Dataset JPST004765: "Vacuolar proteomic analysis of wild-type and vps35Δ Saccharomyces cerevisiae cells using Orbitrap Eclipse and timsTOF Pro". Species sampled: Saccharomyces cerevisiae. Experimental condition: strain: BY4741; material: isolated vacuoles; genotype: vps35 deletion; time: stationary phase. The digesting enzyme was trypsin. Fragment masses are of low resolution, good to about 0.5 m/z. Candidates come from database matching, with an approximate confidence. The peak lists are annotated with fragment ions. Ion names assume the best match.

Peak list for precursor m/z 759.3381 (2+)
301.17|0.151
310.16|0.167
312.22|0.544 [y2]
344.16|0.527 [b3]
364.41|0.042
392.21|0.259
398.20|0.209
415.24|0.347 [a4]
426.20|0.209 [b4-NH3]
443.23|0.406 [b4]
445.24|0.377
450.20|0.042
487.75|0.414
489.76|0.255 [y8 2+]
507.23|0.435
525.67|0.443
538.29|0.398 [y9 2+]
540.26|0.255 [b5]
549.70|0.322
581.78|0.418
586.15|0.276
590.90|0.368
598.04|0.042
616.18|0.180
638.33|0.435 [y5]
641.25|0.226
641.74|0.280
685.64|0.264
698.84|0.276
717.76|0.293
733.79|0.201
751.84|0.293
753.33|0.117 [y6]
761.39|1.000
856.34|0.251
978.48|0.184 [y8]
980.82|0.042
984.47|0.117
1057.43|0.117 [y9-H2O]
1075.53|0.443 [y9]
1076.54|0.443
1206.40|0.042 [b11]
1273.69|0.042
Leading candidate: NDNVPPQDPNDHR - secure
Molecular formula: C61H92N22O24; Calculated monoisotopic mass: 1516.6655 Da; Explained intensity: 35%; Bonds covered: 6 of 12; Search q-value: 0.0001; Source protein: ERAD-associated E3 ubiquitin-protein ligase DOA10 (SSM4, P40318); Residues the ladder does not order: N1-N3, P6-Q7, P9-D11, H12-R13